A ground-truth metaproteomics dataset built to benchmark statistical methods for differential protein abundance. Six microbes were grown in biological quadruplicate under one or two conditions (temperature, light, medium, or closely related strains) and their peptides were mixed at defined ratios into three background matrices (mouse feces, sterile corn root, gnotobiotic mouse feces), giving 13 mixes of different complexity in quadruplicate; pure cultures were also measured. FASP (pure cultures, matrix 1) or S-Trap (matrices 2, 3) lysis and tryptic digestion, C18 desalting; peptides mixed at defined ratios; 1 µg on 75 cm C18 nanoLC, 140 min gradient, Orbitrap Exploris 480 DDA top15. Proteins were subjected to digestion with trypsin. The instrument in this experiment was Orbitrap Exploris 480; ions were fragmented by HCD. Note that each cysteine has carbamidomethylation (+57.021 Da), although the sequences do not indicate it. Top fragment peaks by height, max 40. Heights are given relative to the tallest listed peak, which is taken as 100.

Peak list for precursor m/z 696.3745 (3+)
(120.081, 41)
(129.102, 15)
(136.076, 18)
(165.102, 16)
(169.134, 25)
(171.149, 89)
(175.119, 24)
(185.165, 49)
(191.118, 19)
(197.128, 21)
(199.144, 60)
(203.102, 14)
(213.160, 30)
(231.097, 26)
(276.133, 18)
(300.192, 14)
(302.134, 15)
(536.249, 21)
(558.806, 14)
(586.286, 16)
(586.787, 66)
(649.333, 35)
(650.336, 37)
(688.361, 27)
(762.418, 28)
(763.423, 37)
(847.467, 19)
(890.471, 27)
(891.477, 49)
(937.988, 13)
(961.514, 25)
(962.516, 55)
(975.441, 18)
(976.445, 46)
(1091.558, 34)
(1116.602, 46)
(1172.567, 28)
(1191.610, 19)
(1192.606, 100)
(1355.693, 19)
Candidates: {"IVVEKYPNTNQIEEALAR": 0.60}
Marked peaks: 136.076 [imm. Y]; 175.119 [y1]; 185.165 [a2]; 213.160 [b2]; 688.361 [y6]; 937.988 [y16^2]; 1355.693 [y12]
Further peaks fit a co-eluting peptide: VVTEAQIIETMR, 2+, precursor 695.37. Ions: 199.144 [b2]; 300.192 [b3]; 536.249 [y4]; 649.333 [y5]; 762.418 [y6]; 890.471 [y7]; 961.514 [y8]; 1191.610 [y10]